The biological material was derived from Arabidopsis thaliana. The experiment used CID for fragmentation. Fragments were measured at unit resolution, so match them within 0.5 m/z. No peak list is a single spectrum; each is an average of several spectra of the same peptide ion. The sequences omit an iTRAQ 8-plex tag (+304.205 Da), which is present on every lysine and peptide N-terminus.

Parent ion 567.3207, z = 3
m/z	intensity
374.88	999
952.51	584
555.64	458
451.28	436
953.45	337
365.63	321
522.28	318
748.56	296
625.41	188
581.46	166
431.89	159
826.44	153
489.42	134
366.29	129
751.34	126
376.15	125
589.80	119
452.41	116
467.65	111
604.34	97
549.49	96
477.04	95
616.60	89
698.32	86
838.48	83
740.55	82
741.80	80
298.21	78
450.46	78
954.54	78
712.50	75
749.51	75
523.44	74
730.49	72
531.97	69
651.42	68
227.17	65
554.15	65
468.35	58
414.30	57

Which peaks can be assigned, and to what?
y(4)++ (374.88), b(1) (376.15), y(5)++ (431.89), y(1) (451.28), y(1) M+1 (452.41), b(6)-H2O++ (467.65), b(6)++ (477.04), b(2) (489.42), y(2) (522.28), y(2) M+1 (523.44), b(8)++ (589.80), b(3) (604.34), b(9)++ (625.41), y(3) (651.42), y(4)-H2O (730.49), y(4) (748.56), y(4) M+1 (749.51), b(4) (751.34), b(5) (838.48), b(6) (952.51), b(6) M+1 (953.45)

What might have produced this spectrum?
1. AIDFSNPEAK - 0.99

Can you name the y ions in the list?
y1, y2, y3, y4 and y5.

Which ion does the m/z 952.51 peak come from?
The peak at m/z 952.51 is b(6): the first 6 residues (AIDFSN), charge 1+.

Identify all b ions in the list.
b1, b2, b3, b4, b5, b6, b8 and b9.

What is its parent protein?
Patellin-1 (PATL1, Q56WK6), residues 355 to 364.